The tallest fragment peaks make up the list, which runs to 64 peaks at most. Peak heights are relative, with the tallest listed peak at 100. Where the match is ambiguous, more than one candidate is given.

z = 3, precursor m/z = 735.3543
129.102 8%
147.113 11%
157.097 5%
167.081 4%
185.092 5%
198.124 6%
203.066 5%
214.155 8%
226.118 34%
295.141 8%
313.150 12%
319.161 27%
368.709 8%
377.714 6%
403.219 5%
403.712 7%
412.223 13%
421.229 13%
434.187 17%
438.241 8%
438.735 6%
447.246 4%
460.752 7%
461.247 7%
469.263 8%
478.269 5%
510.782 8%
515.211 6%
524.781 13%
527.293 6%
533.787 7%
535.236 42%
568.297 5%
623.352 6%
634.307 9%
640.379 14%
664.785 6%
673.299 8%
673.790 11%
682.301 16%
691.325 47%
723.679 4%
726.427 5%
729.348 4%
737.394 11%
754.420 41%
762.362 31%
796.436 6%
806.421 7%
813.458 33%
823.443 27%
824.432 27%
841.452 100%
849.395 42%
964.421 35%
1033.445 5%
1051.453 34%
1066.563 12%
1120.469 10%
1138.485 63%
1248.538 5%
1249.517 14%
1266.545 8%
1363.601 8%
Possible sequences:
- QIREINSPQSSDSAGVTDGDK (99%)
PTMs: none
Elemental formula: C88H146N28O38
Calculated mass: 2203.0353 Da
Matched intensity: 92%
Cleavages seen: 16 of 20
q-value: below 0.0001
Protein: Conserved oligomeric Golgi complex subunit 2 (LOC113498660, A0A7E5W2Q7)
Organism: Trichoplusia ni
Order not shown by the fragments: Q1-E4, G19-D20
Peak assignments:
129.102 8% "y1-H2O"
147.113 11% "y1"
157.097 5% "int GV"
167.081 4% "int SP-H2O"
185.092 5% "int SP"
198.124 6% "int PQ-CO"
203.066 5% "int SD"
214.155 8% "a2"
226.118 34% "int PQ"
295.141 8% "int SPQ-H2O"
313.150 12% "int SPQ"
319.161 27% "y3"
368.709 8% "b6-H2O²⁺"
377.714 6% "b6²⁺"
403.219 5% "?"
403.712 7% "?"
412.223 13% "b7-H2O²⁺"
421.229 13% "b7²⁺"
434.187 17% "y4"
438.241 8% "?"
438.735 6% "?"
447.246 4% "?"
460.752 7% "b8-H2O²⁺"
461.247 7% "b8-NH3²⁺"
469.263 8% "?"
478.269 5% "?"
510.782 8% "?"
515.211 6% "int PQSSD"
524.781 13% "b9-H2O²⁺"
527.293 6% "b4"
533.787 7% "b9²⁺"
535.236 42% "y5"
568.297 5% "b10-H2O²⁺"
623.352 6% "b5-NH3"
634.307 9% "y6"
640.379 14% "b5"
664.785 6% "?"
673.299 8% "y14-H2O²⁺"
673.790 11% "y14-NH3²⁺"
682.301 16% "y14²⁺"
691.325 47% "y7"
723.679 4% "?"
726.427 5% "a6"
729.348 4% "parent-H2O³⁺"
737.394 11% "b6-NH3"
754.420 41% "b6"
762.362 31% "y8"
796.436 6% "?"
806.421 7% "?"
813.458 33% "a7"
823.443 27% "b7-H2O"
824.432 27% "b7-NH3"
841.452 100% "b7"
849.395 42% "y9"
964.421 35% "y10"
1033.445 5% "y11-H2O"
1051.453 34% "y11"
1066.563 12% "b9"
1120.469 10% "y12-H2O"
1138.485 63% "y12"
1248.538 5% "y13-H2O"
1249.517 14% "y13-NH3"
1266.545 8% "y13"
1363.601 8% "y14"

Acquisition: The sample analysed here came from Trichoplusia ni. Sample conditions: strain: High Five cells; material: purified recombinant human UBR4/KCMF1/CALM1 complex with copurified insect proteins; extract: HisTrap affinity and size-exclusion purification. Digestion was done with trypsin. The fragmentation method was HCD, and the measurements were made on Orbitrap Exploris 480.